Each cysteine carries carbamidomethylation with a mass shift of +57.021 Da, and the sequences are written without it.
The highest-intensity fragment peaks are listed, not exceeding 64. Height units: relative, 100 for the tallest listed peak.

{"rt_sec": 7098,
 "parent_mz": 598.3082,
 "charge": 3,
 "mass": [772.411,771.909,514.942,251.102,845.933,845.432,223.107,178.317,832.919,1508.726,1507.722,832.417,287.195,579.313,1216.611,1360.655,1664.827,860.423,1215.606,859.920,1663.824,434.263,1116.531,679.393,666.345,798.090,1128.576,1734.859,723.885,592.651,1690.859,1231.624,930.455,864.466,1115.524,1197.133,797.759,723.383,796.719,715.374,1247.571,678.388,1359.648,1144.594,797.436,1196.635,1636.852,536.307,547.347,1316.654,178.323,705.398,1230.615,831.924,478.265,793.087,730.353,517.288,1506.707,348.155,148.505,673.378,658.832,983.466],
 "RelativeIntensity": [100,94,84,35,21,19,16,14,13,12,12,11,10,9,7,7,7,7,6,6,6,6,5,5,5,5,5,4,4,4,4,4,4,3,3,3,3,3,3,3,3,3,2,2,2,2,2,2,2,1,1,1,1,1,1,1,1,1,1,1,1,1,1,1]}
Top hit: SYPITSYTWMIFRK
P(correct): 50%
Alternative assignments: SYPITSYTWMLFRK (confidence 50%)
Mass alone cannot separate the I and L versions.
Precursor neutral mass: 1791.903 Da
Peak labels (top candidate): y12 2+ isotope at 772.411, y12 2+ at 771.909, y12 3+ at 514.942, b2 at 251.102, z13 2+ isotope at 845.933, z13 2+ at 845.432, a2 at 223.107, c13 2+ isotope at 832.919, c12 isotope at 1508.726, c12 at 1507.722, c13 2+ at 832.417, z2 at 287.195, c5 at 579.313, z9+H at 1216.611, c11 at 1360.655, c13 isotope at 1664.827, z9 at 1215.606, c13 at 1663.824, z3 at 434.263, c9 at 1116.531, z5+H at 679.393, c6 at 666.345, z8 at 1128.576, y11 2+ isotope at 723.885, z13+H at 1690.859, y9 at 1231.624, c8 at 930.455, z6 at 864.466, c9-H at 1115.524, y11 2+ at 723.383, z11 2+ at 715.374, c10 at 1247.571, z5 at 678.388, c11-H at 1359.648, y8 at 1144.594, z4 at 547.347, z10 at 1316.654, c4 at 478.265, b3 at 348.155, z10 2+ at 658.832

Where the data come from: Proteolysis: trypsin. Fragment ions were generated by EThcD.